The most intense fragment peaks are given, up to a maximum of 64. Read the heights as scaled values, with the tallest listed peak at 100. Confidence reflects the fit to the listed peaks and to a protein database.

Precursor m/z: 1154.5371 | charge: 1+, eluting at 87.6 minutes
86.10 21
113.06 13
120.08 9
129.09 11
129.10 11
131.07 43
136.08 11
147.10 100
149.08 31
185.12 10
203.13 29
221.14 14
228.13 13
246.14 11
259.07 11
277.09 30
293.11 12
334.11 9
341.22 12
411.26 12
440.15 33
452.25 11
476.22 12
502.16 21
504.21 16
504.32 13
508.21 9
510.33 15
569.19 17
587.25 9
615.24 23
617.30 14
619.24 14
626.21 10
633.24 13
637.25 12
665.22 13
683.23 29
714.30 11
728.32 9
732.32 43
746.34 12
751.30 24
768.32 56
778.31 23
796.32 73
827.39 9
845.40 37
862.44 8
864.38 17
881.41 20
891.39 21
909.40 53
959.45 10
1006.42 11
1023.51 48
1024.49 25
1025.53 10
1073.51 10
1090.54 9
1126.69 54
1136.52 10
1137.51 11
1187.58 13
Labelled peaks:
* 86.10 = imm. L/I
* 136.08 = imm. Y
* 228.13 = y2-H2O
* 246.14 = y2
* 293.11 = b2
* 334.11 = M(ox)EG internal
* 341.22 = y3-H2O
* 440.15 = b3
* 569.19 = b4
* 619.24 = b6-CH4SO
* 626.21 = b5
* 665.22 = b6-H2O
* 683.23 = b6
* 732.32 = b7-CH4SO
* 768.32 = a7
* 778.31 = b7-H2O
* 796.32 = b7
* 845.40 = y8-NH3
* 881.41 = a8
* 891.39 = b8-H2O
* 909.40 = b8
* 1006.42 = b9-NH3
* 1090.54 = prec-CH4SO
* 1136.52 = prec-H2O
* 1137.51 = prec-NH3
Leading candidate: YEM(ox)EGGLLNL 0.99
Precursor error: -2.3 ppm | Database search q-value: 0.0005 | Taxon: Homo sapiens | Measured neutral mass: 1153.530 Da | Order not shown by the fragments: Y1-E2, N9-L10

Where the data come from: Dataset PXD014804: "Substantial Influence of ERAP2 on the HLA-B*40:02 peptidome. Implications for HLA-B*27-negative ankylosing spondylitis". The material is from Homo sapiens. Experimental condition: strain: HMy2.C1R transfected with HLA-B*40:02; material: B lymphoblastoid cells; extract: HLA class I-bound peptides (W6/32 immunoaffinity, acid elution). Sample preparation did not include digestion with a protease. Note that the data were acquired on Q Exactive with HCD fragmentation.